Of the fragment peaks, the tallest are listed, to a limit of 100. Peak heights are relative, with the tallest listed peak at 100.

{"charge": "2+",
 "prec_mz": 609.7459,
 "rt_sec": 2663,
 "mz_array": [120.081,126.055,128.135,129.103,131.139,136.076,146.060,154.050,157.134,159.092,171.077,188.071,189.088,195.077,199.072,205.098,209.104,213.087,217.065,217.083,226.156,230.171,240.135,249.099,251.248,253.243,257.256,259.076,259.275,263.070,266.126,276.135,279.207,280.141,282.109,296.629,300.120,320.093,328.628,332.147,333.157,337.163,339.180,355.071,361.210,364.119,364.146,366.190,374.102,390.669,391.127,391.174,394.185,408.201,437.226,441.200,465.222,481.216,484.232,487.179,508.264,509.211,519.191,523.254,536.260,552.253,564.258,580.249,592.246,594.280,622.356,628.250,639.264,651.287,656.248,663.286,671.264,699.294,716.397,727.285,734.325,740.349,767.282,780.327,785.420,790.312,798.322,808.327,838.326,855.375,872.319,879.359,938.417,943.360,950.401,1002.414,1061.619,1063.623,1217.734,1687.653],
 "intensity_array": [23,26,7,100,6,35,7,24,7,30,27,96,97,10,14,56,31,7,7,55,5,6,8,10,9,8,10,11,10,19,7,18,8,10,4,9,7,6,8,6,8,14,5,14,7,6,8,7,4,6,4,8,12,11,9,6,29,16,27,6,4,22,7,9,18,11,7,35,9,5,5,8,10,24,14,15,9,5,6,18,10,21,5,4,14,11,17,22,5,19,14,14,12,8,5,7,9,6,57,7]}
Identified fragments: 205.098 y1 +W, 276.135 y2 +A, 484.232 y4 +HA, 740.349 y7 +GAQ, 855.375 y8 +D, 1002.414 y9 +M(ox), 217.083 b2 +SE, 364.119 b3 +M(ox), 872.319 b8, 943.360 b9 +A, 938.417 y9-CH4SO, 199.072 b2-H2O, 300.120 b3-CH4SO, 671.264 b7-CH4SO, 808.327 b8-CH4SO, 879.359 b9-CH4SO, 950.401 b10-CH4SO, 189.088 a2, 280.141 int HAA, 320.093 int M(ox)DG, 337.163 int AQH, 391.127 int M(ox)DGA, 394.185 int GAQH, 408.201 int AQHA, 159.092 immonium W
Matches:
1) SEM(ox)DGAQHAAW (prob. 0.99)
Modifications: oxidation on M3
Bonds covered: 7 of 10
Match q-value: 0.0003
Protein match: NFX1-type zinc finger-containing protein 1 (ZNFX1, Q9P2E3)
Position in protein: 1891-1901
Organism: Homo sapiens
Measured neutral mass: 1217.477 Da
Order taken from the database: S1-E2, G5-Q7

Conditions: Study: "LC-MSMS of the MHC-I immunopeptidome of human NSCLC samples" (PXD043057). The sample derives from Homo sapiens. Sample conditions: material: lung tumor tissue; clinical group: non-small cell lung carcinoma; extract: MHC class I immunoprecipitation (W6/32), eluted peptides. Enzyme field: none; sample not digested. The instrument was orbitrap.